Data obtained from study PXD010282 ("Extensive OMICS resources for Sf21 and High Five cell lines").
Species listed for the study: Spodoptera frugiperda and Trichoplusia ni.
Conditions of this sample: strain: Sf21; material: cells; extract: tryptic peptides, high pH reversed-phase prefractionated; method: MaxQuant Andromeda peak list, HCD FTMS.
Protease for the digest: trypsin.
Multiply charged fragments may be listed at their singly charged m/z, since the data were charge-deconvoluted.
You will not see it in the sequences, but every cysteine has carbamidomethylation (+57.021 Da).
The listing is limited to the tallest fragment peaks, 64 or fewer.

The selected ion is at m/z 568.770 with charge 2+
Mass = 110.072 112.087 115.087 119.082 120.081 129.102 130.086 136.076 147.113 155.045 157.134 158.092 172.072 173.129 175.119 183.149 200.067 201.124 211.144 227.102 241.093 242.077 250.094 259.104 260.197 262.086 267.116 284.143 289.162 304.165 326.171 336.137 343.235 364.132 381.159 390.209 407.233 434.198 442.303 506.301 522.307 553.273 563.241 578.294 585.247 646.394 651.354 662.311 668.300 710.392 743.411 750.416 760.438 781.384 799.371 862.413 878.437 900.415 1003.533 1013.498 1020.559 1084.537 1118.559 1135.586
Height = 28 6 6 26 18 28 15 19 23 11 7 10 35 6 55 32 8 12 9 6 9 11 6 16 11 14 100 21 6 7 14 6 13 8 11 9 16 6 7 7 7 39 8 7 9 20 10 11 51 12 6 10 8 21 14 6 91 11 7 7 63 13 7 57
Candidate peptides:
#1 NGSPIDYTGGR, probability 99%
Theoretical neutral mass: 1135.5258 Da | Intensity explained: 35% | Measured neutral mass: 1135.525 Da | Residues the ladder does not order: N1-G2
Fragment matches: 112.087 immonium R-17, 136.076 immonium Y, 155.045 b2-17, 158.092 y1-17, 172.072 b2, 175.119 y1, 241.093 b3-18, 242.077 b3-17, 259.104 b3, 289.162 y3, 326.171 int. PID, 390.209 y4, 553.273 y5, 668.300 y6, 781.384 y7, 878.437 y8